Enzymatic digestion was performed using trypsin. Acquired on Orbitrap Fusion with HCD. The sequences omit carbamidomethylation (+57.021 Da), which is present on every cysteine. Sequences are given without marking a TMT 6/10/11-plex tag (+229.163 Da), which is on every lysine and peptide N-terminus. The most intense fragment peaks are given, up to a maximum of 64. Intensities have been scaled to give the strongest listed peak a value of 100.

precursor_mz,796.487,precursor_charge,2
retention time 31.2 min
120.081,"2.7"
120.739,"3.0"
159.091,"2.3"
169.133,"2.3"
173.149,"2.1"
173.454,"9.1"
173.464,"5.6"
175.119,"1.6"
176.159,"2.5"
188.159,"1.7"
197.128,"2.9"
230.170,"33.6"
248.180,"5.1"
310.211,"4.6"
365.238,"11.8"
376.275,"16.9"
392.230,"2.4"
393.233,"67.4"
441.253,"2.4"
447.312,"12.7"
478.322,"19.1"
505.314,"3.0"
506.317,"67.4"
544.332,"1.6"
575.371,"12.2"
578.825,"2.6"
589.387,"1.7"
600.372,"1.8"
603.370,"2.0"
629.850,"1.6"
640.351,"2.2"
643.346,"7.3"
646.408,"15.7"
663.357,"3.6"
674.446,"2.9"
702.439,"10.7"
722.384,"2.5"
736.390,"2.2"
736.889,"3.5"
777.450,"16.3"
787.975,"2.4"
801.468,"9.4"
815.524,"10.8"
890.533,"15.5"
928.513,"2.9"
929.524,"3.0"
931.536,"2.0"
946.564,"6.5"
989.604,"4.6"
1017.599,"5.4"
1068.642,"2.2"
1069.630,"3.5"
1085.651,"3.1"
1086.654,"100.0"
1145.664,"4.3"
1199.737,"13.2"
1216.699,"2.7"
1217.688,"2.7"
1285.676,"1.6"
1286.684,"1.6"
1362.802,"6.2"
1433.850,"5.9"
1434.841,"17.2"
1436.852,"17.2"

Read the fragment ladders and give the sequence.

Converting the precursor at m/z 796.487 (2+) to neutral mass gives 1590.959 Da.

The y ladder begins at 19.018 (water plus a proton) and is read from the C-terminus:
y1 376.275: +357.257 = K(+229.16)
y2 447.312: +71.037 = A
y3 575.371: +128.059 = Q
y4 646.408: +71.037 = A
y5 777.450: +131.042 = M
y6 890.533: +113.083 = L/I
y7 989.604: +99.071 = V
y8 1086.654: +97.050 = P
y9 1199.737: +113.083 = L/I
Delta mass, final y ion to intact peptide (MH+): 392.23 = Y with the terminal +229.16

Start at 1.007 (a proton) and follow the b series from the N-terminus:
b1 393.233: +392.226 = Y with the terminal +229.16
b2 506.317: +113.084 = L/I
b3 603.370: +97.053 = P
b4 702.439: +99.069 = V
b5 815.524: +113.085 = L/I
b6 946.564: +131.040 = M
b7 1017.599: +71.035 = A
b8 1145.664: +128.065 = Q
b9 1216.699: +71.035 = A
Mass difference, last b ion to MH+ minus H2O: 357.26 = K(+229.16)

The peptide comes out as YIPVLMAQAK, calculated mass 1590.957 Da. The masses do not tell L from I, so that choice is not read from the ladders.

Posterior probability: 99%
Peak labels: internal PV-CO 169.13; internal PV 197.13; cleaved tag 230.17; internal IPV 310.21; a1 365.24; y1 376.28; b1 393.23; internal PVLM 441.25; y2 447.31; a2 478.32; b2 506.32; y3 575.37; y9(2+) 600.37; b3 603.37; internal PVLMAQ 640.35; y4 646.41; a4 674.45; b4 702.44; y5 777.45; precursor-NH3(2+) 787.98; b5 815.52; y6 890.53; b6 946.56; y7 989.60; b7 1017.60; y8-NH3 1069.63; y8 1086.65; b8 1145.66; y9 1199.74; b9 1216.70